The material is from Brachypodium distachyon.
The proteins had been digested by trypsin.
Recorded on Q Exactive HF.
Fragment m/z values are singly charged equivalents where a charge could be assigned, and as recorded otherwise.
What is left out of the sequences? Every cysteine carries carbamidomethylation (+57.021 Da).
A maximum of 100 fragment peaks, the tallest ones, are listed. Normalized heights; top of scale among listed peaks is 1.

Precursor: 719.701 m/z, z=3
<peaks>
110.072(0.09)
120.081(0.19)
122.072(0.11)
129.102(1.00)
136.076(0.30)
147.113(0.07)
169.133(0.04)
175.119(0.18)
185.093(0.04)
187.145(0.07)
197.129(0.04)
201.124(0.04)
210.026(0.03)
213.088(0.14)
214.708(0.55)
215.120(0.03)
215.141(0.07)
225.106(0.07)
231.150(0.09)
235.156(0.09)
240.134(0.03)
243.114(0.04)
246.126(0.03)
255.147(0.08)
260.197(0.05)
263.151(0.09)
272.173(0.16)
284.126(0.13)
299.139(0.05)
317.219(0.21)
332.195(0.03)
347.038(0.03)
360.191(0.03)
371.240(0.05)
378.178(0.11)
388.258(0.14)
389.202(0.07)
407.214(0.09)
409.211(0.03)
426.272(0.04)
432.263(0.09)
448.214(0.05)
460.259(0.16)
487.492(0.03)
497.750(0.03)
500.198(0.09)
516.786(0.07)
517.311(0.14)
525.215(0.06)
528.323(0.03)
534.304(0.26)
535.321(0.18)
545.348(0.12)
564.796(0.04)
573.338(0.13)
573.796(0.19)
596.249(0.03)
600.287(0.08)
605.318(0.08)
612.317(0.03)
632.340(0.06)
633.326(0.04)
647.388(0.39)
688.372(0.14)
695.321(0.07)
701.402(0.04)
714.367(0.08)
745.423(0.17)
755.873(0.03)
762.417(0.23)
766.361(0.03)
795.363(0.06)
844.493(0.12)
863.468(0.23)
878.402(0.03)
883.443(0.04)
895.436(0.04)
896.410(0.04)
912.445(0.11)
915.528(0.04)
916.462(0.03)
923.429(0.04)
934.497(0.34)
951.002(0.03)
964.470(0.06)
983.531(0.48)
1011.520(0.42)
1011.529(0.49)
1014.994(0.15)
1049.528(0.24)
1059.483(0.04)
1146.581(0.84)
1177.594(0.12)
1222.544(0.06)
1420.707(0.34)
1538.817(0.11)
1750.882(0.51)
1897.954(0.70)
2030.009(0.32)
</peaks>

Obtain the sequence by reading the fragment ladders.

The neutral mass of the precursor (m/z 719.701, 3+) is 2156.081 Da.

Starting from water plus a proton (19.018), the y series reads from the C-terminus:
y1 175.119: +156.101 = R
y2 272.173: +97.054 = P
y3 371.240: +99.067 = V
y4 534.304: +163.064 = Y
y5 647.388: +113.084 = L/I
y6 762.417: +115.029 = D
y7 863.468: +101.051 = T
y8 934.497: +71.029 = A
y9 1049.528: +115.031 = D
y10 1146.581: +97.053 = P
y? 1538.817: +392.236 = a gap that this step does not resolve
y? 1750.882: +212.065 = a gap, perhaps D + P
y? 1897.954: +147.072 = F
From the last y ion up to MH+: 259.13 = a gap, perhaps K + M

The b series goes from the N-terminus, and its starting value is a proton (1.007):
b? 407.214: +406.207 = a gap that this step does not resolve
b? 912.445: +505.231 = a gap that this step does not resolve
b? 1011.520: +99.075 = V

Across the two ladders, b 912.445 to the complement of y 1538.817: 293.17 = a gap, perhaps H + R

Reading, N- to C-terminus: (259.13 Da)F(212.065 Da)(293.17 Da)VPDATDLYVPR (unresolved stretches are given as masses). I and L are not distinguished.

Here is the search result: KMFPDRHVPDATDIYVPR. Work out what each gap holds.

259.13: KM, 259.135 by calculation
212.065: PD, 212.080 by calculation
293.17: RH, 293.160 by calculation
Calculated mass 2156.084 Da; observed 2156.081 Da.

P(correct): 99%
Peak labels:
- 110.07: Imm-H
- 120.08: Imm-F
- 136.08: Imm-Y
- 169.13: VP-CO internal
- 175.12: y1
- 185.09: PD-CO internal
- 197.13: VP internal
- 213.09: PD internal
- 243.11: b2-NH3
- 255.15: y2-NH3
- 272.17: y2
- 284.13: PDA internal
- 360.19: YVP internal
- 371.24: y3
- 389.20: b3-H2O
- 407.21: b3
- 448.21: b7-NH3^2
- 497.75: b8-NH3^2
- 500.20: PDATD internal
- 534.30: y4
- 564.80: y10-H2O^2
- 573.80: y10^2
- 605.32: PDRHV internal
- 633.33: y16^3
- 647.39: y5
- 755.87: b13^2
- 762.42: y6
- 863.47: y7
- 895.44: b7-NH3
- 912.45: b7
- 934.50: y8
- 983.53: a8
- 1011.52: b8
- 1014.99: y17^2
- 1049.53: y9
- 1146.58: y10
- 1538.82: y13
- 1750.88: y15
- 1897.95: y16